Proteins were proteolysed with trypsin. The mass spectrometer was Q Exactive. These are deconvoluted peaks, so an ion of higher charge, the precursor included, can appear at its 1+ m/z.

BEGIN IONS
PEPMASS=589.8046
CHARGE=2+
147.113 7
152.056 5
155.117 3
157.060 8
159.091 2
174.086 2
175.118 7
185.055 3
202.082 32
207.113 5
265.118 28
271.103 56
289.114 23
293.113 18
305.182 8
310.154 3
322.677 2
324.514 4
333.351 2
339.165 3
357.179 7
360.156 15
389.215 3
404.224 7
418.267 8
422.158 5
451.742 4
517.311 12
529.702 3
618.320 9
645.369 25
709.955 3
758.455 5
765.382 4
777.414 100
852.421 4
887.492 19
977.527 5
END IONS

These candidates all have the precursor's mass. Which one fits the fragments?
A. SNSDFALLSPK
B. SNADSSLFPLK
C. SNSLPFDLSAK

Final answer: C, SNSLPFDLSAK. Matching the b and y ions to the spectrum gives 4 for A, 3 for B and 8 for C.

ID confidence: near certain, 98%
Fragment assignments: {"y1+": 147.113, "a2+": 174.086, "b2-NH3+": 185.055, "b2+": 202.082, "b3-H2O+": 271.103, "b3+": 289.114, "y3+": 305.182, "int. PFD": 360.156, "y7++": 389.215, "y4+": 418.267, "y7+": 777.414, "y9+": 977.527}